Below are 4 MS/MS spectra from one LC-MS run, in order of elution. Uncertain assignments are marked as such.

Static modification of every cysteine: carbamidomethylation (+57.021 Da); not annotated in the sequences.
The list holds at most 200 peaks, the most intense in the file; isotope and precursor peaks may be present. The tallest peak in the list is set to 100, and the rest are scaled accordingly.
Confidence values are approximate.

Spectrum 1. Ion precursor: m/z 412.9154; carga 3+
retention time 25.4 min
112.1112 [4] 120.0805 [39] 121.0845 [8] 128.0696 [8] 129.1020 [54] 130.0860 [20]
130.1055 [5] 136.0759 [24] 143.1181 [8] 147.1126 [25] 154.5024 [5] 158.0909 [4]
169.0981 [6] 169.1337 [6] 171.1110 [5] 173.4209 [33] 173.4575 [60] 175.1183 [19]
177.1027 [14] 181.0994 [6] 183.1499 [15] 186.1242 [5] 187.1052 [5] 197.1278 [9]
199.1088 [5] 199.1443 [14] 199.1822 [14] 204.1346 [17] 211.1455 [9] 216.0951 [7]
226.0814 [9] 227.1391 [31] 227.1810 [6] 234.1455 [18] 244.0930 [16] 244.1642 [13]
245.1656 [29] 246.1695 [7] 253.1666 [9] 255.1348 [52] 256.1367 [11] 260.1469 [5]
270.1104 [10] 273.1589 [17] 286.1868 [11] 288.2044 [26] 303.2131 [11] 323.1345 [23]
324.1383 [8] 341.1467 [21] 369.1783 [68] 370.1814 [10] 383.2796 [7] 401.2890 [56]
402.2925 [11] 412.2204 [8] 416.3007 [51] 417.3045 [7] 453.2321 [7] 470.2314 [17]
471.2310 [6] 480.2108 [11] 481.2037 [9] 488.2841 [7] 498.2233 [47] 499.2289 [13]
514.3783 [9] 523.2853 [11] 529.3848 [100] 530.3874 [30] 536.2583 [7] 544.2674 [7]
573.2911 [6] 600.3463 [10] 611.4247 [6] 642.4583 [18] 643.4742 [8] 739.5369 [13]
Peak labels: 129.1020 [y1-H2O], 130.0860 [y1-NH3], 130.1055 [y1-H2O iso1], 147.1126 [y1], 227.1391 [a2], 255.1348 [b2], 256.1367 [b2 iso1], 286.1868 [y2-NH3], 303.2131 [y2], 323.1345 [NEP-H2O internal], 324.1383 [NEP-H2O internal iso1], 341.1467 [NEP internal], 369.1783 [b3], 370.1814 [b3 iso1], 383.2796 [IIR internal], 416.3007 [y3], 417.3045 [y3 iso1], 480.2108 [b4-H2O], 481.2037 [b4-NH3], 498.2233 [b4], 499.2289 [b4 iso1], 529.3848 [y4], 530.3874 [y4 iso1], 642.4583 [y5]
Possible peptides:
#1 [Delta:H(2)C(2)]-VENEPIIIRK (very likely)

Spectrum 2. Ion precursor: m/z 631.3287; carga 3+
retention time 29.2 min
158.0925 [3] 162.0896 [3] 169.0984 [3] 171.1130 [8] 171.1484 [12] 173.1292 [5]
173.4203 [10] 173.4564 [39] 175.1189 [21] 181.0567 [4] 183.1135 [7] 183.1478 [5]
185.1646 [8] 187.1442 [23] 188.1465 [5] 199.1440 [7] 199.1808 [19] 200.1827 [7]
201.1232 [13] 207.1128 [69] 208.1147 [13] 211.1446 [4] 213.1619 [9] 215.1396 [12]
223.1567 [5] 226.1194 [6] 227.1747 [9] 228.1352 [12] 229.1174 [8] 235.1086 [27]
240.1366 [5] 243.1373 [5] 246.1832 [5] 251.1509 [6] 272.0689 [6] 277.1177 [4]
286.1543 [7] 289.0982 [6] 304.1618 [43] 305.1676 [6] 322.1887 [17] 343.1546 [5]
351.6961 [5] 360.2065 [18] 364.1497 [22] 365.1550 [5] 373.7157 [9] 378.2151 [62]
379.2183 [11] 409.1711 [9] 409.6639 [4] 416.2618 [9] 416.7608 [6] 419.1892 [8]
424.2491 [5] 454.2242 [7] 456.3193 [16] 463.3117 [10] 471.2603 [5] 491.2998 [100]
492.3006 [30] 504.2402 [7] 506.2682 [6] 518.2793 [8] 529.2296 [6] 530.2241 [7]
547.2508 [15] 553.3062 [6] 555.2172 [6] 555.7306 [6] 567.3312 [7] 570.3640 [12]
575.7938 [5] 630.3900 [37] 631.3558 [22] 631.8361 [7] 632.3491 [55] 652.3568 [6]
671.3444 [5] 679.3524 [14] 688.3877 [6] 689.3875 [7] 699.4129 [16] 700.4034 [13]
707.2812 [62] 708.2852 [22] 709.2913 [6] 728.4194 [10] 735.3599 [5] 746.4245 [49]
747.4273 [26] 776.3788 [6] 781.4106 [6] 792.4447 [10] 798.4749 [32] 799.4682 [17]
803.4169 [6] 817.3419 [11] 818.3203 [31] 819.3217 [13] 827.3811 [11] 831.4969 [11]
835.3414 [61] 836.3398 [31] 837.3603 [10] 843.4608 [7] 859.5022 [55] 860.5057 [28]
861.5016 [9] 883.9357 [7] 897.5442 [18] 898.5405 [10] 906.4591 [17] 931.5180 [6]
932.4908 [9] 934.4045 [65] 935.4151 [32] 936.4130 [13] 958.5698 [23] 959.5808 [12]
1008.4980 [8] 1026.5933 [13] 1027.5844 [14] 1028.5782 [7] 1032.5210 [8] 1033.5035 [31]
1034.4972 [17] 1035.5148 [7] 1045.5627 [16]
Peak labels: 158.0925 [y1-NH3], 171.1130 [GI internal], 171.1484 [VV-CO internal], 175.1189 [y1], 183.1478 [LP-CO internal], 199.1440 [VV internal], 211.1446 [LP internal], 213.1619 [a2], 223.1567 [HL-CO internal], 228.1352 [VQ internal], 251.1509 [HL internal], 286.1543 [y2-H2O], 289.0982 [QC internal], 304.1618 [y2], 305.1676 [y2 iso1], 360.2065 [b3-H2O], 373.7157 [b7++], 378.2151 [b3], 379.2183 [b3 iso1], 409.1711 [y6-H2O++], 409.6639 [y6-NH3++], 419.1892 [y3], 491.2998 [b4], 492.3006 [b4 iso1], 529.2296 [y4-H2O], 530.2241 [y4-NH3], 547.2508 [y4], 689.3875 [b6], 707.2812 [y5], 708.2852 [y5 iso1], 709.2913 [y5 iso2], 728.4194 [b7-H2O], 746.4245 [b7], 747.4273 [b7 iso1], 817.3419 [y6-H2O], 818.3203 [y6-NH3], 819.3217 [y6-NH3 iso1], 835.3414 [y6], 836.3398 [y6 iso1], 859.5022 [b8], 860.5057 [b8 iso1], 861.5016 [b8 iso2], 934.4045 [y7], 935.4151 [y7 iso1], 936.4130 [y7 iso2], 958.5698 [b9], 959.5808 [b9 iso1]
Possible peptides:
#1 [Delta:H(2)C(2)]-ITHLPTGIVVQCQDER (likely)

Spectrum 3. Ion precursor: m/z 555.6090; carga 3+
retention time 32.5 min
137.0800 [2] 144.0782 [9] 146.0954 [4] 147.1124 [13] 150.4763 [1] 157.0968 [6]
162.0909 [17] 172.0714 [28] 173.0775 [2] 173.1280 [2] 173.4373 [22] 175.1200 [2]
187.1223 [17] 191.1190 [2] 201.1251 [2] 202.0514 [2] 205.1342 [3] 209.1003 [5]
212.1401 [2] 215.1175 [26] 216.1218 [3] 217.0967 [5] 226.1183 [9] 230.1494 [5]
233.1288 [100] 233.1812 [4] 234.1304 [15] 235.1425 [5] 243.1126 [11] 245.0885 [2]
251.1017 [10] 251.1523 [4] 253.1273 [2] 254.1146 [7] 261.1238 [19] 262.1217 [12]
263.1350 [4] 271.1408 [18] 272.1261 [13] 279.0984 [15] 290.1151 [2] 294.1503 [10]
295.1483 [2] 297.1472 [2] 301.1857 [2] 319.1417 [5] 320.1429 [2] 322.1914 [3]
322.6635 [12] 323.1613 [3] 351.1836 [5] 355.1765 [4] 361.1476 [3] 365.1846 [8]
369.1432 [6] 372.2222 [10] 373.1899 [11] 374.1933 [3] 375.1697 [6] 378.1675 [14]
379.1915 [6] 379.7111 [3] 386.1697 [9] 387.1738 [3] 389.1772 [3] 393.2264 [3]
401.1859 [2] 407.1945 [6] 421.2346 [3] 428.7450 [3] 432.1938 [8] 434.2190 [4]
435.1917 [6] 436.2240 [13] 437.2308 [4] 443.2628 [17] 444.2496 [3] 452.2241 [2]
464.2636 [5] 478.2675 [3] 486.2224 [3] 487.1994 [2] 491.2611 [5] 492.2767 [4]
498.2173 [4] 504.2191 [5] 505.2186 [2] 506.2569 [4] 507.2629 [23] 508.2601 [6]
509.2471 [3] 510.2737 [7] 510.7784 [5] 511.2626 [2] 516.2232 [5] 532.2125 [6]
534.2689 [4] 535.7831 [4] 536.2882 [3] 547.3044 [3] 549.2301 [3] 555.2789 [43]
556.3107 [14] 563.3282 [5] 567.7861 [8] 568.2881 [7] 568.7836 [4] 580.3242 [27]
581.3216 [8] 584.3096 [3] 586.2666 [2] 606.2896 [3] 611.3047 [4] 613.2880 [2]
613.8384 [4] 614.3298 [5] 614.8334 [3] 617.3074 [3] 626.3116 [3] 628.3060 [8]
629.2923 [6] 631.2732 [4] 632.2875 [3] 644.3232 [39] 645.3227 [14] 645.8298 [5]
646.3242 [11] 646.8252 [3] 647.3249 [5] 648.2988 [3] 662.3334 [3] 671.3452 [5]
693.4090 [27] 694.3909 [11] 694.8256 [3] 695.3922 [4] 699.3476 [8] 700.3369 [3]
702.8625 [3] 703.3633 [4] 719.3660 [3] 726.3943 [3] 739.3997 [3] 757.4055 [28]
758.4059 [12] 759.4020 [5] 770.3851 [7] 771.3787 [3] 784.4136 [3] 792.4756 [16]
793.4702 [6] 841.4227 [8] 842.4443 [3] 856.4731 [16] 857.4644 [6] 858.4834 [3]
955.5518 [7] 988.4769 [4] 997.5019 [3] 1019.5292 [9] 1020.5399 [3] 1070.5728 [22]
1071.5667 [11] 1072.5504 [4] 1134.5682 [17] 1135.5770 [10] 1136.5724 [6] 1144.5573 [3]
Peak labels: 147.1124 [y1], 230.1494 [y2-CH4SO], 233.1288 [a2], 234.1304 [a2 iso1], 243.1126 [b2-H2O], 261.1238 [b2], 271.1408 [NGV internal], 272.1261 [GVD internal], 294.1503 [y2], 301.1857 [y3-CH4SO], 319.1417 [FNG internal], 320.1429 [FNG internal iso1], 322.1914 [IHA internal], 322.6635 [y6++], 365.1846 [y3], 375.1697 [b3], 378.1675 [VDY internal], 386.1697 [NGVD internal], 387.1738 [NGVD internal iso1], 393.2264 [IHAA internal], 428.7450 [y8++], 432.1938 [b4], 435.1917 [GVDY internal], 436.2240 [y4], 437.2308 [y4 iso1], 443.2628 [y5-CH4SO], 507.2629 [y5], 510.2737 [y9++], 510.7784 [y9++ iso1], 567.7861 [y10++], 568.2881 [y10++ iso1], 580.3242 [y6-CH4SO], 606.2896 [b11-H2O++], 644.3232 [y6], 645.3227 [y6 iso1], 646.3242 [y6 iso2], 647.3249 [y6 iso3], 693.4090 [y7-CH4SO], 702.8625 [y13++], 703.3633 [y13++ iso1], 757.4055 [y7], 758.4059 [y7 iso1], 792.4756 [y8-CH4SO], 856.4731 [y8], 1019.5292 [y9], 1020.5399 [y9 iso1], 1070.5728 [y10-CH4SO], 1071.5667 [y10-CH4SO iso1], 1134.5682 [y10], 1135.5770 [y10 iso1], 1136.5724 [y10 iso2]
Possible peptides:
#1 [Acetyl]-AFNGVDYVIHAAAM[Oxidation]K (very likely)

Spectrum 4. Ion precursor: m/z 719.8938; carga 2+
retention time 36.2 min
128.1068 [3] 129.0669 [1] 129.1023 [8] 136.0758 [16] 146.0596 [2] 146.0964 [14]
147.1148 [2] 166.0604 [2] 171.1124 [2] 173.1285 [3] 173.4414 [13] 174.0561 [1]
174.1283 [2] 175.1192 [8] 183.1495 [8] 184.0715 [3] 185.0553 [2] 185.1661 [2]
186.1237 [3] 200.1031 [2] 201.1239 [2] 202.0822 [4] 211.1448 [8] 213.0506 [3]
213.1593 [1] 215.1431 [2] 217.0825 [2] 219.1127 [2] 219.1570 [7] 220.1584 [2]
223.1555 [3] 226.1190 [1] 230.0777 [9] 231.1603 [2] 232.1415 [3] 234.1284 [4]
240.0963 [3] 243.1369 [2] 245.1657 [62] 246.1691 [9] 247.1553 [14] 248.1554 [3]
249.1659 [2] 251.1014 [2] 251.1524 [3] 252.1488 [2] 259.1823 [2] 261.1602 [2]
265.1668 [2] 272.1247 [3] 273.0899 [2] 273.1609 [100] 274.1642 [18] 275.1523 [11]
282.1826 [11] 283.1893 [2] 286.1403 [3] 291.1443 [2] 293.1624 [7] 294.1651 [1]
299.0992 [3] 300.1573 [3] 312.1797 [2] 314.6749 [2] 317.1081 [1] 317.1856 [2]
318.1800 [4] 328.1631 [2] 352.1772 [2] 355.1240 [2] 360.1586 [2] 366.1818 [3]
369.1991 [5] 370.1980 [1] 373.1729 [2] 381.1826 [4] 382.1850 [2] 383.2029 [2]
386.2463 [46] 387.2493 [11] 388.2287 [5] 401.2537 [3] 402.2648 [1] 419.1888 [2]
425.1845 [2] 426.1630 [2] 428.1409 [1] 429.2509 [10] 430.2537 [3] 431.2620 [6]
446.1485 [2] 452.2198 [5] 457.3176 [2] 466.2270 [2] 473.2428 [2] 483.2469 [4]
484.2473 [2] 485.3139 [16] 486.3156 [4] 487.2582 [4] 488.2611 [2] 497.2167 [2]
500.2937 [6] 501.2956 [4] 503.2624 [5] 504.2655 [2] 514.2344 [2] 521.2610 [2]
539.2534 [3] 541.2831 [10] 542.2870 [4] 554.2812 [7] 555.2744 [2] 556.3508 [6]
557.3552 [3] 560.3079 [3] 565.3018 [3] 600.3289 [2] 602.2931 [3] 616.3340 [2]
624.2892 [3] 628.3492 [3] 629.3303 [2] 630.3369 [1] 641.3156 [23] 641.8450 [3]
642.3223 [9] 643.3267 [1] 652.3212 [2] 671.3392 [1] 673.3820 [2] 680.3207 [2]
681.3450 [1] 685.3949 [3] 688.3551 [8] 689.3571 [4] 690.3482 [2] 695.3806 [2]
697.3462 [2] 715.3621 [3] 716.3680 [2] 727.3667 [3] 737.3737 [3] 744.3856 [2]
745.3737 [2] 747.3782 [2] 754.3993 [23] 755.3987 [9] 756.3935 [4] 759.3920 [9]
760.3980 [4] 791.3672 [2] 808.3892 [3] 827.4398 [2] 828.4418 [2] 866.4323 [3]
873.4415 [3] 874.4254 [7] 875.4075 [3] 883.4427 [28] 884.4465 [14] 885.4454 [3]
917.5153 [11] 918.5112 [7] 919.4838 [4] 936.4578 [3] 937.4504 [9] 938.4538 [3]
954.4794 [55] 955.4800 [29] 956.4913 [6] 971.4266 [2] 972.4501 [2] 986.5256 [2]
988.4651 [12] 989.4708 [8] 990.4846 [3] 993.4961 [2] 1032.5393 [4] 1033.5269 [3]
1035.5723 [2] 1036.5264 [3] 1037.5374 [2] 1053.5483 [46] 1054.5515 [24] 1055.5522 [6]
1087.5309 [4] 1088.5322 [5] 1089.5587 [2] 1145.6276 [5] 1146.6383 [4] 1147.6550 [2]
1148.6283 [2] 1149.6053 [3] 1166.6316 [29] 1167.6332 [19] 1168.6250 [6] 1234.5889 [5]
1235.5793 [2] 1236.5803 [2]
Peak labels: 171.1124 [VA internal], 173.1285 [IS-CO internal], 175.1192 [y1], 185.1661 [IV-CO internal], 201.1239 [IS internal], 213.1593 [IV internal], 232.1415 [y2], 243.1369 [EI internal], 245.1657 [a2], 246.1691 [a2 iso1], 261.1602 [FI internal], 273.1609 [b2], 274.1642 [b2 iso1], 300.1573 [VAE internal], 352.1772 [y3-NH3], 369.1991 [y3], 386.2463 [b3], 387.2493 [b3 iso1], 457.3176 [a4], 483.2469 [y4], 484.2473 [y4 iso1], 485.3139 [b4], 486.3156 [b4 iso1], 554.2812 [y5], 556.3508 [b5], 557.3552 [b5 iso1], 624.2892 [y6-NH3], 641.3156 [y6], 642.3223 [y6 iso1], 643.3267 [y6 iso2], 685.3949 [b6], 737.3737 [y7-NH3], 754.3993 [y7], 755.3987 [y7 iso1], 883.4427 [y8], 884.4465 [y8 iso1], 885.4454 [y8 iso2], 937.4504 [y9-NH3], 938.4538 [y9-NH3 iso1], 954.4794 [y9], 955.4800 [y9 iso1], 956.4913 [y9 iso2], 1036.5264 [y10-NH3], 1037.5374 [y10-NH3 iso1], 1053.5483 [y10], 1054.5515 [y10 iso1], 1055.5522 [y10 iso2], 1148.6283 [y11-H2O], 1149.6053 [y11-NH3], 1166.6316 [y11], 1167.6332 [y11 iso1]
Possible peptides:
#1 [Delta:H(2)C(2)]-VFIVAEISANHGR (very likely)

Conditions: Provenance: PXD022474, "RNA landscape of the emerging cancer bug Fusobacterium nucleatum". This one is from Fusobacterium nucleatum subsp. nucleatum ATCC 23726. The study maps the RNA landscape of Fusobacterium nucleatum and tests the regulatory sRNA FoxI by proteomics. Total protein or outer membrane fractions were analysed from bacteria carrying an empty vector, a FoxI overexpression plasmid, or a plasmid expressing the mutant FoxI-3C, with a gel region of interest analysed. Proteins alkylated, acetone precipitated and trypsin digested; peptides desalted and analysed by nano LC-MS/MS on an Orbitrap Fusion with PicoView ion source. Sample conditions: strain: ATCC 23726. Cleaved with trypsin. Instrument: Orbitrap Fusion; fragmentation: HCD.